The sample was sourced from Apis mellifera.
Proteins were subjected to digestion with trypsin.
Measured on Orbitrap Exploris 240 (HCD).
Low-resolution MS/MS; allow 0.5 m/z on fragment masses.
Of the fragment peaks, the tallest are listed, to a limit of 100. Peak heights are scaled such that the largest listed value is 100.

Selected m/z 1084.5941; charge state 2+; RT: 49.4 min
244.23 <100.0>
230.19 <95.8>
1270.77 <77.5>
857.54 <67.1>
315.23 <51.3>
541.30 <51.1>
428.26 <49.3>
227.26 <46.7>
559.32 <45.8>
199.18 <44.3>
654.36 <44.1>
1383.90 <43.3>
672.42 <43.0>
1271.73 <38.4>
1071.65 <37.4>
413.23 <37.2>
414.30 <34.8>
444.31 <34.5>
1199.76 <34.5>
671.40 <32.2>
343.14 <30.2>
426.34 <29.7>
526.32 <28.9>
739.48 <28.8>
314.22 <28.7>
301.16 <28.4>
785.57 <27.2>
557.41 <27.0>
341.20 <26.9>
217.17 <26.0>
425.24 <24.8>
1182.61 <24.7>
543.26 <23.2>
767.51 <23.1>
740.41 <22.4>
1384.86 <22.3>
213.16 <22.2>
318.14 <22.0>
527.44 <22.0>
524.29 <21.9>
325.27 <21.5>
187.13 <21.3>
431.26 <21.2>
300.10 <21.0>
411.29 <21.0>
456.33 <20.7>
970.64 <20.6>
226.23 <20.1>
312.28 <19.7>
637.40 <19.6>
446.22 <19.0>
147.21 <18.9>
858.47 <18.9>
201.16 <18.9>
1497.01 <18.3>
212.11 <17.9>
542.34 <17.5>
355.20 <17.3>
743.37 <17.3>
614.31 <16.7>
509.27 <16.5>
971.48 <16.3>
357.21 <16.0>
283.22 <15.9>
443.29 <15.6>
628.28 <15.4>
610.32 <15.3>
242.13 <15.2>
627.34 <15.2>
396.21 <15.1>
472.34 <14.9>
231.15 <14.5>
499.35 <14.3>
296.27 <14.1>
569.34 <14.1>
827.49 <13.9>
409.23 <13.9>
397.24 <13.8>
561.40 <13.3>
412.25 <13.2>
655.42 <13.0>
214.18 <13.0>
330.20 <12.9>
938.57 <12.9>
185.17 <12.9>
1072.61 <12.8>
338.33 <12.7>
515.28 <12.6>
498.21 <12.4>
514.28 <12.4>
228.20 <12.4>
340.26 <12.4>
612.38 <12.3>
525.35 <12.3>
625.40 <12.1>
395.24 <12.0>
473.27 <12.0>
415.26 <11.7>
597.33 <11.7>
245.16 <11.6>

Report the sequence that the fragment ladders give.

The neutral mass of the precursor (m/z 1084.5941, 2+) is 2167.174 Da.

y series (read from the C-terminus; start 19.018, water plus a proton):
y1 147.21: +128.19 = K/Q
y2 244.23: +97.02 = P
y3 315.23: +71.00 = A
y4 444.31: +129.08 = E
y5 557.41: +113.10 = L/I
y6 671.40: +113.99 = N
y(n) 857.54: +186.14 = possibly W, or A + D, or E + G, or S + V (order not shown)
y(n) 970.64: +113.10 = L/I
y(n) 1071.65: +101.01 = T
y(n) 1199.76: +128.11 = K/Q
y(n) 1270.77: +71.01 = A
y(n) 1383.90: +113.13 = L/I
y(n) 1497.01: +113.11 = L/I
Gap from the last y ion to MH+: 671.17 = a gap that this step does not resolve

b series, read from the N-terminus, starting from a proton (1.007):
b2 227.26: +226.25 = possibly E + P, or L/I + L/I (order not shown)
b3 314.22: +86.96 = S
b4 443.29: +129.07 = E
b6 672.42: +229.13 = possibly D + N, or K/Q + T (order not shown)
b7 785.57: +113.15 = L/I

From these steps alone: [gap 226.25]SE[gap 229.13]LLA(K/Q)TL[gap 186.14]NLEAP(K/Q). L stands for leucine or isoleucine, which have the same mass.

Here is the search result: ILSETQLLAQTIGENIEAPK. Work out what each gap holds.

The gap of 226.25 is IL, calculated 226.168.
The gap of 229.13 is TQ, calculated 229.106.
The gap of 186.14 is GE, calculated 186.064.
Total: 2167.174 Da calculated, 2167.174 Da from the precursor.

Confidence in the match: 99%
Matched peaks:
| m/z | ion |
|---|---|
| 147.21 | y1+ +K |
| 244.23 | y2+ +P |
| 315.23 | y3+ +A |
| 444.31 | y4+ +E |
| 557.41 | y5+ +I |
| 671.40 | y6+ +N |
| 857.54 | y8+ +GE |
| 970.64 | y9+ +I |
| 1071.65 | y10+ +T |
| 1199.76 | y11+ +Q |
| 1270.77 | y12+ +A |
| 1383.90 | y13+ +L |
| 1497.01 | y14+ +L |
| 227.26 | b2+ +IL |
| 314.22 | b3+ +S |
| 443.29 | b4+ +E |
| 672.42 | b6+ +TQ |
| 785.57 | b7+ +L |
| 226.23 | y2-H2O+ |
| 296.27 | b3-H2O+ |
| 425.24 | b4-H2O+ |
| 526.32 | b5-H2O+ |
| 767.51 | b7-H2O+ |
| 199.18 | a2+ |
| 426.34 | y4-H2O+ or b4-NH3+ |
| 858.47 | y8+ M+1 |
| 971.48 | y9+ M+1 |
| 1072.61 | y10+ M+1 |
| 1271.73 | y12+ M+1 |
| 1384.86 | y13+ M+1 |